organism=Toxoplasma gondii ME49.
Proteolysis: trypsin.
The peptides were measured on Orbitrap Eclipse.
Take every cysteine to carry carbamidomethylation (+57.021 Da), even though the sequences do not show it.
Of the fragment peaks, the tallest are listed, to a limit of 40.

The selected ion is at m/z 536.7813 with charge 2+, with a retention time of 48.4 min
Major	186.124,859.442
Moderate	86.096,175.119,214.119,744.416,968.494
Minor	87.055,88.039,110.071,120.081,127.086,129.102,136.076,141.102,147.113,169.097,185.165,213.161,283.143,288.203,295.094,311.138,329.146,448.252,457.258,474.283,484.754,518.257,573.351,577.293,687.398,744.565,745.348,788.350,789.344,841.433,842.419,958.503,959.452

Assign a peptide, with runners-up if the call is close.
1. NVDGNVWIR - 99%

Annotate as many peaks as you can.
y(1) 175.12, y(2) 288.20, y(3) 474.28, y(4) 573.35, y(5) 687.40, y(6) 744.42, y(7) 859.44, y(8) 958.50, b(2) 214.12, b(3) 329.15, y(3)-NH3 457.26, y(7)-H2O 841.43, y(7)-NH3 842.42, b(3)-H2O 311.14, a(1) 87.06, a(2) 186.12, imm L/I 86.10, imm D 88.04

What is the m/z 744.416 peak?
The ion y(6) accounts for m/z 744.416: the last 6 residues (GNVWIR), charge 1+.

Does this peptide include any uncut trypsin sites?
No.